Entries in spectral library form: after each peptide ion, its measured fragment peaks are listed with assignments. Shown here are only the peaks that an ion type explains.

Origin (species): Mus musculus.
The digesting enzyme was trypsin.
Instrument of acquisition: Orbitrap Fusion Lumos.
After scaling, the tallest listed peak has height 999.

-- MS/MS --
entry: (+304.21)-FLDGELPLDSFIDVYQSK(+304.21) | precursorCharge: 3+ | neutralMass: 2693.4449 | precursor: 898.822
m/z (Th) | Int. | Ion
---: | ---: | ---:
120.080 | 132 | Imm-F
136.075 | 96 | Imm-Y
183.149 | 107 | int. LP-CO
187.071 | 14 | int. GE
201.123 | 12 | int. LD-CO
203.066 | 16 | int. DS
207.112 | 32 | int. SF-CO
211.144 | 88 | int. LP
229.118 | 35 | int. LD
233.164 | 21 | int. FI-CO
235.107 | 19 | int. SF
235.144 | 17 | int. VY-CO
261.159 | 11 | int. FI
263.138 | 12 | int. VY
292.129 | 25 | int. YQ
305.214 | 64 | cleaved tag
324.703 | 18 | y3-H2O²⁺
326.171 | 301 | int. PLD
332.124 | 31 | int. DSF-H2O
350.134 | 14 | int. DSF
376.186 | 33 | int. FID
413.203 | 99 | int. PLDS
424.288 | 33 | a1
439.255 | 16 | int. LPLD
451.320 | 245 | y1
452.283 | 106 | b1
463.218 | 26 | int. LDSF
520.341 | 13 | y2-H2O
538.352 | 345 | y2
560.271 | 21 | int. PLDSF
565.367 | 75 | b2
648.399 | 27 | y3-H2O
649.384 | 58 | y3-NH3
666.410 | 160 | y3
680.393 | 186 | b3
737.414 | 91 | b4
829.473 | 238 | y4
838.462 | 119 | a5
848.448 | 12 | b5-H2O
866.457 | 888 | b5
928.541 | 36 | y5
951.546 | 114 | a6
961.530 | 66 | b6-H2O
979.541 | 999 | b6
1043.568 | 88 | y6
1076.595 | 10 | b7
1156.653 | 35 | y7
1189.676 | 46 | b8
1304.705 | 54 | b9
1373.724 | 57 | b10-H2O
1391.739 | 28 | b10
Assignment confidence: 0.99

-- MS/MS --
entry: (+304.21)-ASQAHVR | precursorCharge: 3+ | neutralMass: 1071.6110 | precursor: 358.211
m/z (Th) | Int. | Ion
---: | ---: | ---:
110.071 | 770 | Imm-H
112.087 | 28 | Imm-R-NH3
157.108 | 24 | y1-H2O
158.092 | 120 | y1-NH3
175.119 | 803 | y1
181.108 | 86 | int. AH-CO
198.087 | 23 | int. SQ-H2O
206.127 | 309 | y3²⁺
209.103 | 380 | int. AH
209.140 | 257 | int. HV-CO
216.098 | 39 | int. SQ
237.134 | 210 | int. HV
241.645 | 31 | y4²⁺
257.161 | 146 | y2-NH3
274.187 | 624 | y2
305.214 | 496 | cleaved tag
308.172 | 113 | int. AHV
337.162 | 32 | int. QAH
348.257 | 362 | a1
376.252 | 999 | b1
394.220 | 208 | y3-NH3
411.246 | 559 | y3
424.194 | 64 | int. SQAH
435.289 | 126 | a2
445.273 | 272 | b2-H2O
463.283 | 426 | b2
465.257 | 80 | y4-NH3
482.283 | 450 | y4
563.347 | 83 | a3
573.332 | 51 | b3-H2O
591.342 | 129 | b3
593.315 | 305 | y5-NH3
610.342 | 87 | y5
634.385 | 15 | a4
662.380 | 30 | b4
679.363 | 26 | y6-H2O
680.347 | 88 | y6-NH3
697.374 | 254 | y6
Assignment confidence: 0.99

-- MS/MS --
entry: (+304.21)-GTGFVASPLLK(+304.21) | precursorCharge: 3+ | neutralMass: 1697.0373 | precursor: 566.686
m/z (Th) | Int. | Ion
---: | ---: | ---:
120.081 | 491 | Imm-F
157.097 | 29 | int. SP-CO
159.076 | 14 | int. TG
183.149 | 192 | int. PL-CO
185.092 | 36 | int. SP
211.144 | 113 | int. PL
298.176 | 31 | int. SPL
305.215 | 89 | cleaved tag
362.236 | 76 | b1
387.774 | 55 | y4²⁺
451.320 | 687 | y1
463.284 | 29 | b2
520.305 | 283 | b3
564.404 | 545 | y2
639.379 | 194 | a4
667.374 | 999 | b4
677.488 | 206 | y3
738.447 | 64 | a5
766.442 | 419 | b5
774.540 | 276 | y4
809.481 | 15 | a6
837.478 | 184 | b6
861.572 | 53 | y5
896.515 | 41 | a7
906.500 | 170 | b7-H2O
924.510 | 121 | b7
932.610 | 18 | y6
Assignment confidence: 0.99

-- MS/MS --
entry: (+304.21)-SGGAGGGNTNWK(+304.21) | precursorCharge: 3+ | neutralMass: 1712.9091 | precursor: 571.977
m/z (Th) | Int. | Ion
---: | ---: | ---:
115.050 | 32 | int. GG
159.091 | 280 | Imm-W
172.071 | 72 | int. GN
188.103 | 24 | int. NT-CO
198.087 | 54 | int. NT-H2O
216.098 | 83 | int. NT
286.114 | 42 | int. GGGN
305.214 | 282 | cleaved tag
310.690 | 97 | y2-NH3²⁺
364.251 | 32 | a1
367.711 | 23 | y3-NH3²⁺
392.246 | 107 | b1
449.268 | 89 | b2
451.320 | 999 | y1
506.289 | 445 | b3
549.332 | 139 | a4
577.326 | 271 | b4
634.348 | 218 | b5
637.399 | 337 | y2
663.372 | 28 | a6
691.369 | 235 | b6
720.398 | 34 | a7
734.416 | 95 | y3-NH3
748.391 | 250 | b7
751.442 | 126 | y3
834.443 | 22 | a8
862.433 | 125 | b8
945.476 | 23 | b9-H2O
963.486 | 19 | b9
1077.523 | 39 | b10
Assignment confidence: 0.99

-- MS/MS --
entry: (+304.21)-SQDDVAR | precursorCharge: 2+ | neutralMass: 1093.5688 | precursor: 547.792
m/z (Th) | Int. | Ion
---: | ---: | ---:
112.087 | 66 | Imm-R-NH3
143.118 | 23 | int. VA-CO
157.108 | 22 | y1-H2O
158.092 | 164 | y1-NH3
171.113 | 28 | int. VA
175.119 | 813 | y1
187.107 | 47 | int. DV-CO
215.102 | 34 | int. DV
216.098 | 37 | int. QD-CO
229.129 | 209 | y2-NH3
231.061 | 25 | int. DD
244.092 | 22 | int. QD
246.156 | 131 | y2
305.214 | 55 | cleaved tag
328.198 | 49 | y3-NH3
345.224 | 999 | y3
359.119 | 100 | int. QDD
364.252 | 15 | a1
392.246 | 108 | b1
442.240 | 29 | y4-H2O
443.224 | 92 | y4-NH3
458.188 | 35 | int. QDDV
460.251 | 630 | y4
520.305 | 76 | b2
538.786 | 22 | parent-H2O²⁺
557.267 | 21 | y5-H2O
558.252 | 35 | y5-NH3
575.278 | 54 | y5
618.305 | 20 | b3-NH3
635.331 | 157 | b3
686.309 | 14 | y6-NH3
703.336 | 45 | y6
732.344 | 17 | b4-H2O
733.333 | 16 | b4-NH3
750.358 | 660 | b4
821.430 | 30 | a5
849.425 | 83 | b5
1094.575 | 381 | parent
Assignment confidence: 0.99

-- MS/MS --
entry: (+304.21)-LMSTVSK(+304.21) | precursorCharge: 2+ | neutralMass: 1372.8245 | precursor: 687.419
m/z (Th) | Int. | Ion
---: | ---: | ---:
305.214 | 999 | cleaved tag
390.303 | 331 | a1
418.298 | 877 | b1
451.320 | 322 | y1
538.352 | 200 | y2
549.338 | 232 | b2
608.375 | 60 | a3
636.370 | 199 | b3
637.419 | 86 | y3
709.420 | 80 | a4
719.408 | 111 | b4-H2O
737.418 | 196 | b4
738.469 | 62 | y4
808.492 | 81 | a5
818.477 | 53 | b5-H2O
825.497 | 113 | y5
836.484 | 124 | b5
923.514 | 82 | b6
956.540 | 74 | y6
Assignment confidence: 0.99